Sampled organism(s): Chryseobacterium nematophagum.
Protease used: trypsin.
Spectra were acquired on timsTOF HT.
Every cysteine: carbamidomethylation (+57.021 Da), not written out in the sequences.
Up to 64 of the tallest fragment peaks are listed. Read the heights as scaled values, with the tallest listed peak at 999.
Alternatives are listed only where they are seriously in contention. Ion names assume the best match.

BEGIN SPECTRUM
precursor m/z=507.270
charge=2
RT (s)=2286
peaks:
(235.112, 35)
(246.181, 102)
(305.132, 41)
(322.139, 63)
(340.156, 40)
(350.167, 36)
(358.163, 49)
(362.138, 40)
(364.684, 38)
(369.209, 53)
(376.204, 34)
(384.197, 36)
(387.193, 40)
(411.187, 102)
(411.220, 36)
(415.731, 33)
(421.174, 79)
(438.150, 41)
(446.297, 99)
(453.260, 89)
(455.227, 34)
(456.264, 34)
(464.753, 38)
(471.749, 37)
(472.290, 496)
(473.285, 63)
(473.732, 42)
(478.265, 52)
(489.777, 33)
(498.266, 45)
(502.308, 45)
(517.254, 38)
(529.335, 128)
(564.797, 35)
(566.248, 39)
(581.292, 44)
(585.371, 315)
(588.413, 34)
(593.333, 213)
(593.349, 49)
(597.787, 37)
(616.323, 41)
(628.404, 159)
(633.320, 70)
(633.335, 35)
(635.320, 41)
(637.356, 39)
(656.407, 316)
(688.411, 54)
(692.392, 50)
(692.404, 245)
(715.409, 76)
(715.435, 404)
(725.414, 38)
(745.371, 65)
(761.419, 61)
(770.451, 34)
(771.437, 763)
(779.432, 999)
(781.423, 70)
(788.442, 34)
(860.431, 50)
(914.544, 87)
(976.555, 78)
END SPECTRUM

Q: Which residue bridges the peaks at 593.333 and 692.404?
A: Taking the difference yields 99.071, in agreement with valine (V), residue mass 99.068.

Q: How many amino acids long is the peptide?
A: Peptide length = 9 residues.

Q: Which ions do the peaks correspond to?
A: y7 (779.432), y7-CH4SO (715.435), y6 (692.404), y5 (593.333), y6-CH4SO (628.404), y5-CH4SO (529.335), y2 (246.181), y4 (446.297), int SVM[Oxidation]S (421.174), b3 (322.139), y7-H2O (761.419), precursor-H2O 2+ (498.266)

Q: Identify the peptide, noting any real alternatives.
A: SFSVM[Oxidation]SLVK (high, 99%)

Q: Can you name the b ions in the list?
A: b3.

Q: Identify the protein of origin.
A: RHS repeat-associated core domain-containing protein (D1631_08675, A0A3M7TFX6), residues 557 to 565; it is shared, with other genes numbering 5.

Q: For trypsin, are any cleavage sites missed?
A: Zero missed sites.